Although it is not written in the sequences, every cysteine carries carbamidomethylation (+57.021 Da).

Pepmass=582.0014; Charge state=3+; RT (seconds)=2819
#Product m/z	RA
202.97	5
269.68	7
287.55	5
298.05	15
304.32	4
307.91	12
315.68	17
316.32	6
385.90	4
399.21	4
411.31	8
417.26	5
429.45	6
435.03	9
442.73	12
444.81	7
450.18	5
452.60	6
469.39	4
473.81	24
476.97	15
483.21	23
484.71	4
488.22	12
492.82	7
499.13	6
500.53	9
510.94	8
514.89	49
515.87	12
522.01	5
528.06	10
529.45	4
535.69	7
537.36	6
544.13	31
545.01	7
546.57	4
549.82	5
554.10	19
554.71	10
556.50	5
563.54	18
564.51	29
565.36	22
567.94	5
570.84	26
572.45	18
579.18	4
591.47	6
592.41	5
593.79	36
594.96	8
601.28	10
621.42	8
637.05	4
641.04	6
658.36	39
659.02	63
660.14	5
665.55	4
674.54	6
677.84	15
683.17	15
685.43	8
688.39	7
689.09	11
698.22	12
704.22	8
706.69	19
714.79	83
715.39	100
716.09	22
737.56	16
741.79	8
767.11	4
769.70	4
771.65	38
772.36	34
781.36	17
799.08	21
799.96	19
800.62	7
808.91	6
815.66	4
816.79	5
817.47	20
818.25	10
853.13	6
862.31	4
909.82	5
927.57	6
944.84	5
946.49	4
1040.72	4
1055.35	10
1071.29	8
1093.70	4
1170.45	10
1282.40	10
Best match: DSLIEKIKESLNQVK
Probability: 99%
Other contenders: nothing close
PTMs: none
Elemental formula: C76H134N20O26
Theoretical neutral mass: 1742.9778 Da
Precursor mass error: +2.6 ppm
Bonds covered: 6 of 14
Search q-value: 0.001
Protein match: Amidophosphoribosyltransferase (purF, A0A2T5IIH2)
Location: 152-166
Taxon: Trichococcus patagoniensis
Observed mass: 1742.982 Da
Assigned peaks: y12(2+) (715.39), y13(3+) (514.89), y11(2+) (658.36), y13(2+) (771.65), y10(2+) (593.79), b7 or b14(2+) (799.08), b10(2+) (572.45), b3 or y8(3+) (315.68), y12(3+) (476.97), y4 (488.22), y5 (601.28), b2 (202.97)

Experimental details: Taxon: Trichococcus patagoniensis. Experimental condition: strain: DSM 18806T; material: cells; treatment: growth at 30 °C; extract: French press lysate, in-gel tryptic digest; fraction: gel slice b. Proteins were proteolysed with trypsin. MS/MS on LTQ Orbitrap, fragmentation by CID. Fragment tolerance: 0.5 m/z.